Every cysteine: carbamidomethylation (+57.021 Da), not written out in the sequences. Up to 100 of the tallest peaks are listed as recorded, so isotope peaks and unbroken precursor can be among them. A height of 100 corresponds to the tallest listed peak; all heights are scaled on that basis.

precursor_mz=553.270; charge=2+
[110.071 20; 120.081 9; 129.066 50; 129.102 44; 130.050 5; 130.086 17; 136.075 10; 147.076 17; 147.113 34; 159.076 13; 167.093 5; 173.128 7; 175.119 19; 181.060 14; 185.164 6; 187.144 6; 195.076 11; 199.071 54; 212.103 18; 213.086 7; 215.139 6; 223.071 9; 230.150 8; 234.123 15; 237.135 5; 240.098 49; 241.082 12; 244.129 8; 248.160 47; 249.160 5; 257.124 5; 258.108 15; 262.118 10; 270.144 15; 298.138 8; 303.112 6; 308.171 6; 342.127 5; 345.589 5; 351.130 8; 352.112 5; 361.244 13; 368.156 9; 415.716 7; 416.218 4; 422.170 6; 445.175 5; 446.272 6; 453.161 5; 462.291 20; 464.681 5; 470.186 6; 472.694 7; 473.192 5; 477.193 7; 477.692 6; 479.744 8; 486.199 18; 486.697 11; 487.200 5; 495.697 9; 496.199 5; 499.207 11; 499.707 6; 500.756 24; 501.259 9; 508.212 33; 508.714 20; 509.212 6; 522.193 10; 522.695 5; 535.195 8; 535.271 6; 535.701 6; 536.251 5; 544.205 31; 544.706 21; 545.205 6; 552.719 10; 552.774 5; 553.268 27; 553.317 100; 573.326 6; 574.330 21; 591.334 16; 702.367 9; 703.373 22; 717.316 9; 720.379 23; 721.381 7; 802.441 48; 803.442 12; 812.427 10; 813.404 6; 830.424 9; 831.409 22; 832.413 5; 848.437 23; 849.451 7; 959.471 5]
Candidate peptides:
- EQQEETITK (very high, 99%)
Modifications: none
Molecular formula: C45H76N12O20
Calculated mass: 1104.5299 Da
Explained intensity: 31%
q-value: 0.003
Protein's organism: Bos taurus
Neutral mass: 1104.525 Da
Residues whose order the peaks leave open: E1-Q2
Ion assignments: 129.102 y1-H2O | 130.086 y1-NH3 | 147.113 y1 | 230.150 y2-H2O | 240.098 b2-H2O | 241.082 b2-NH3 | 248.160 y2 | 258.108 b2 | 361.244 y3 | 368.156 b3-H2O | 415.716 y7-H2O++ | 416.218 y7-H2O++ 13C | 462.291 y4 | 479.744 y8-H2O++ | 553.268 precursor++ | 573.326 y5-H2O | 591.334 y5 | 702.367 y6-H2O | 720.379 y6 | 721.381 y6 13C | 830.424 y7-H2O | 831.409 y7-NH3 | 832.413 y7-NH3 13C | 848.437 y7 | 959.471 y8-NH3

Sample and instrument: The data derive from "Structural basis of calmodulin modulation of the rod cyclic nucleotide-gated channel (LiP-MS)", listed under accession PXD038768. The sample material stems from Bos taurus. Sample details: material: rod outer segment membranes. Proteolysis: trypsin. Acquisition details: instrument Orbitrap Exploris 480, fragmentation HCD.